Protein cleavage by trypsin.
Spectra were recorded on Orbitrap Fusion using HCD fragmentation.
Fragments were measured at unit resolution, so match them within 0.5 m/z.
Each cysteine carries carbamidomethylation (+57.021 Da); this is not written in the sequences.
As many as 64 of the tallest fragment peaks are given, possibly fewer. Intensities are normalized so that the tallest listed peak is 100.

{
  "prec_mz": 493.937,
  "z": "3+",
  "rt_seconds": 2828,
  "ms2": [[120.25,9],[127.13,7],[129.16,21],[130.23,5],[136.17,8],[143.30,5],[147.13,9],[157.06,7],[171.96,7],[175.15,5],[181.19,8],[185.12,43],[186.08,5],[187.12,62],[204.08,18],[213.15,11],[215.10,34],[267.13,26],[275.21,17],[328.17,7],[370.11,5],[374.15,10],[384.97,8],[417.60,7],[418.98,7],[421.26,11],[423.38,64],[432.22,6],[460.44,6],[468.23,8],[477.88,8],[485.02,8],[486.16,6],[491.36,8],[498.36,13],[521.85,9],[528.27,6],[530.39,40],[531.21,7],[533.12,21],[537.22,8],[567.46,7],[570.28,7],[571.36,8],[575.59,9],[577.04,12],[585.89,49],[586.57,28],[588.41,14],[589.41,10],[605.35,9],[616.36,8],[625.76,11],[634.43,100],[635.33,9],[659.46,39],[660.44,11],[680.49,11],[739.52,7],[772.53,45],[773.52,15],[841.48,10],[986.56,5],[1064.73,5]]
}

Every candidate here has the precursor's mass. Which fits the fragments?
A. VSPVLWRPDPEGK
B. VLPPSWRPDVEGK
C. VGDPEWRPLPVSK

B; VLPPSWRPDVEGK.

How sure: firm
Peak annotations:
ion	m/z
y(11)^2+	634.43
y(11)^3+	423.38
y(2)-NH3	187.12
y(10)^2+	585.89
a(2)	185.12
y(1)-H2O	129.16
y(2)	204.08
b(2)	213.15
b(6)	680.49
y(1)	147.13
y(9)^2+	537.22
b(7)^2+	418.98
y(4)	432.22
y(9)-H2O^2+	528.27
y(8)	986.56